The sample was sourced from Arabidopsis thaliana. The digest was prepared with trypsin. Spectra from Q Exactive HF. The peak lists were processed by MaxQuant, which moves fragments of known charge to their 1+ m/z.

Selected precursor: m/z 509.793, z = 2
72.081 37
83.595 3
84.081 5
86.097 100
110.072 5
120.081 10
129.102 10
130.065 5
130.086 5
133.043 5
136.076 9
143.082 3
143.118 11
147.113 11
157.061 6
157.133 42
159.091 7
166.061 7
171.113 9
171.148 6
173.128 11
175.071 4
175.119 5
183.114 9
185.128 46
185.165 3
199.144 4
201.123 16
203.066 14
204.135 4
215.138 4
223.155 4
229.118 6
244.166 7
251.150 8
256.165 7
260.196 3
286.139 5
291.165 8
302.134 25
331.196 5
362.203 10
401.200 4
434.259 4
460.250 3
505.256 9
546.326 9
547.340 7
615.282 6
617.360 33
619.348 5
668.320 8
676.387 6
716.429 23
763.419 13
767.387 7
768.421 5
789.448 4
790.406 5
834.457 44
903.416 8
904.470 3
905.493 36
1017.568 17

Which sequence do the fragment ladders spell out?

The precursor at m/z 509.793 with charge 2+ has a neutral mass of 1017.571 Da.

Beginning at water plus a proton (19.018), read the y ions from the C-terminus:
y1 147.113: +128.095 = K
y2 260.196: +113.083 = L/I
y4 434.259: +174.063 = perhaps S + S
y5 547.340: +113.081 = L/I
y6 676.387: +129.047 = E
y7 763.419: +87.032 = S
y8 834.457: +71.038 = A
y9 905.493: +71.036 = A
Between the last y ion and the whole peptide (MH+): 113.09 = L/I

The b series goes from the N-terminus, and its starting value is a proton (1.007):
b2 185.128: +184.121 = a gap (could be A + L/I, in either order)
b3 256.165: +71.037 = A

Together the steps give LAASEL[174.063]LK, with each open stretch written as its mass. L is written for L/I.

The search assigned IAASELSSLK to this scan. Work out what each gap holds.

174.063: SS, 174.064 by calculation
Its calculated mass is 1017.571 Da, and the precursor gives 1017.571.

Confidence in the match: near certain, 99%
Ion assignments: y1 147.11, y2 260.20, y4 434.26, y5 547.34, y6 676.39, y7 763.42, y8 834.46, y9 905.49, b2 185.13, b3 256.17, y1-H2O 129.10, y1-NH3 130.09, a2 157.13, AA internal 143.08, SS-H2O internal 157.06, LS-CO internal 173.13, SS internal 175.07, LS-H2O internal 183.11, LS internal 201.12, ASEL internal 401.20, imm. K-NH3 84.08, imm. L/I 86.10